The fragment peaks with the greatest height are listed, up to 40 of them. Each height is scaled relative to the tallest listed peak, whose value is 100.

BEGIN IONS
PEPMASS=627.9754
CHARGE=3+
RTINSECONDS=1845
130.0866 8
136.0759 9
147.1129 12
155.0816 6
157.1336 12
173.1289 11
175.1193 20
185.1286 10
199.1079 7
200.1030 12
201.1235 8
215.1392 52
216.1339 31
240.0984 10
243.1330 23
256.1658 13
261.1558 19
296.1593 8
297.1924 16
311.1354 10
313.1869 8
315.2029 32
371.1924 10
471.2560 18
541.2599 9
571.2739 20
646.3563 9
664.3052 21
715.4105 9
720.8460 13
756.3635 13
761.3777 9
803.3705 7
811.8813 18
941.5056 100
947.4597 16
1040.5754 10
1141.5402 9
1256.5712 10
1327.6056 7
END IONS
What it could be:
1) LEQALADGHWDQEKNK: 99%
Mods: none; Chemical formula: C81H124N24O28; Monoisotopic mass: 1880.9017 Da; Error: +1.4 ppm; Intensity explained: 50%; Backbone bonds with an ion: 11 of 15; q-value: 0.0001; Stretches of unproven order: L1-E2, G8-H9, Q12-K14
Peak identities: 147.11: y1; 261.16: y2; 646.36: y5; 761.38: y6; 947.46: y7; 1141.54: y9; 571.27: y9(2+); 1256.57: y10; 1327.61: y11; 664.31: y11(2+); 720.85: y12(2+); 756.36: y13(2+); 243.13: b2; 371.19: b3; 130.09: y1-NH3; 811.88: y14-NH3(2+); 215.14: a2; 157.13: internal-AL-CO; 185.13: internal-AL; 200.10: internal-QA; 256.17: internal-ALA; 313.19: internal-QAL
Looks chimeric with: SKVPEAGEVLAR/2 at m/z 628.36, with 175.12: y1; 216.13: b2; 315.20: b3; 715.41: y7; 941.51: y9; 1040.58: y10

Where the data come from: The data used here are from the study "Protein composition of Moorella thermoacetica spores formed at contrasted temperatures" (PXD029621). The sample comes from Moorella thermoacetica ATCC 39073. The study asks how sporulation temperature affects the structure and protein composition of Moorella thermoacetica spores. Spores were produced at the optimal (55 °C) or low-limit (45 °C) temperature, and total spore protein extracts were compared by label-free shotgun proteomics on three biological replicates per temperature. The digesting enzyme was trypsin. Data were collected with HCD fragmentation on Exactive Plus.